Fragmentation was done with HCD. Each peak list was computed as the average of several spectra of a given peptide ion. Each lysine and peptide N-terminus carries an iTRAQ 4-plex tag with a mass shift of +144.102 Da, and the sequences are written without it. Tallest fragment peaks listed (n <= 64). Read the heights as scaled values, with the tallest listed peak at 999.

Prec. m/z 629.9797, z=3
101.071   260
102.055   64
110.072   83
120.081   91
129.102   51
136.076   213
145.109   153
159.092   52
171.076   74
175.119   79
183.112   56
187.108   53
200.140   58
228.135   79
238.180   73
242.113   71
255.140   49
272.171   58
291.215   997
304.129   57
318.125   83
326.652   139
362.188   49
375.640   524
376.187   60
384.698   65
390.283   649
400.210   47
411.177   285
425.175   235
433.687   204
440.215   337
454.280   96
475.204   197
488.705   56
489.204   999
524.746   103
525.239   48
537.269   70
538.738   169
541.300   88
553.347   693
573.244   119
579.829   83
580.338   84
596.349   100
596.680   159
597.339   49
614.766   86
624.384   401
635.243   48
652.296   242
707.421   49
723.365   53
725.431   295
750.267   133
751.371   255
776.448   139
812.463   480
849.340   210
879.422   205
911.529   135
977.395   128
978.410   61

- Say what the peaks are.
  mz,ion
101.071,immonium Q
110.072,immonium H
136.076,immonium Y
145.109,tag ion
159.092,immonium W
187.108,internal VS
200.140,internal VQ-28
228.135,internal VQ
291.215,y_1
318.125,b_3^2
326.652,b_4-98^2
375.640,b_4^2
376.187,b_5-98^2
390.283,y_2
400.210,b_2-98
425.175,b_5^2
440.215,b_6-98^2
489.204,b_6^2
537.269,b_3-98
538.738,b_7^2
553.347,y_3
573.244,b_8-18^2
624.384,y_4
635.243,b_3
652.296,b_4-98
707.421,y_5-18
725.431,y_5
750.267,b_4
751.371,b_5-98
812.463,y_6
849.340,b_5
879.422,b_6-98
911.529,y_7
977.395,b_6
978.410,b_6 isotope

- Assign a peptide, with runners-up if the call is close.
  S(ph)WHDVQVSTAYVK
Posterior probability: 99%
Lower-ranked matches: -